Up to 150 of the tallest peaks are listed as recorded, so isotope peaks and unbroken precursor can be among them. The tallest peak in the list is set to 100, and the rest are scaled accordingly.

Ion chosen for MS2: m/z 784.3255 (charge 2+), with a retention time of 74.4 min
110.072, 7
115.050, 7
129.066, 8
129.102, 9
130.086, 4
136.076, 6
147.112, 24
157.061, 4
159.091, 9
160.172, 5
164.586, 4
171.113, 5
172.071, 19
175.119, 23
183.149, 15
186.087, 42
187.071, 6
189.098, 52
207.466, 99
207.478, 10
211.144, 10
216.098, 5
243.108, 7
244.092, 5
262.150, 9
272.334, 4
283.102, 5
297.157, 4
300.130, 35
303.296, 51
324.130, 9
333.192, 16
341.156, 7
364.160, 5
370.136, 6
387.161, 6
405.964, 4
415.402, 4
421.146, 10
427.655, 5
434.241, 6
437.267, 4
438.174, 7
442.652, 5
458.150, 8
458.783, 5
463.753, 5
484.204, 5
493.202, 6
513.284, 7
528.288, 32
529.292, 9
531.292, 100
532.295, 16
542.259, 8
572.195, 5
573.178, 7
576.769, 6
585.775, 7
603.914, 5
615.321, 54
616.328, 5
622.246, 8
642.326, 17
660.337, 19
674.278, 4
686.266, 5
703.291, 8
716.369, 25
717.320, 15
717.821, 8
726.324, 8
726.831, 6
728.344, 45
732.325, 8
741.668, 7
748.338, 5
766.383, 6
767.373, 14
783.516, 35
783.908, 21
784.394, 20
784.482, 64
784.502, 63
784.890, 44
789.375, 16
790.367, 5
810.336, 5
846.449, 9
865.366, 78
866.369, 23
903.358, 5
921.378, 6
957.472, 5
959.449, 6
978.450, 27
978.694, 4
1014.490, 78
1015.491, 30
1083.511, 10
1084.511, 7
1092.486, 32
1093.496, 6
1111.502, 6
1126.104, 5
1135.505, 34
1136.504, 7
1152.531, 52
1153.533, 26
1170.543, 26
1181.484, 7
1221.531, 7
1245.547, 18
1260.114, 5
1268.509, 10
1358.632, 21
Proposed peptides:
* SDGSENLC[+45.9877]TPQQSR - 99%
Chemical formula: C59H98N20O26S2; Precursor mass error: -2.4 ppm; Cleavages seen: 8 of 13; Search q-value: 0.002; Protein's organism: Mus musculus; Measured neutral mass: 1566.636 Da; Order not shown by the fragments: S1-S4, P10-Q12
Assignments: 175.119 y1, 262.150 y2, 615.321 y5, 716.369 y6, 865.366 y7, 978.450 y8, 1092.486 y9, 1221.531 y10, 703.291 b7, 458.150 b5-H2O, 572.195 b6-H2O, 573.178 b6-NH3, 686.266 b7-NH3, 616.328 y5 iso1, 866.369 y7 iso1, 1093.496 y9 iso1

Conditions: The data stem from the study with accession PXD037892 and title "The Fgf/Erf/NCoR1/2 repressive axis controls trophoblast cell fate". The sample originates from Mus musculus. Experimental condition: strain: TSGFP trophoblast stem cell line; material: trophoblast stem cells; genotype: Tbl1x-3xFlag overexpression; treatment: PD0325901; dose: 3 µM; extract: anti-FLAG co-immunoprecipitation of nuclear extract, on-bead digest; method: Q Exactive HF. For digestion, trypsin was used. How were the ions fragmented? By HCD.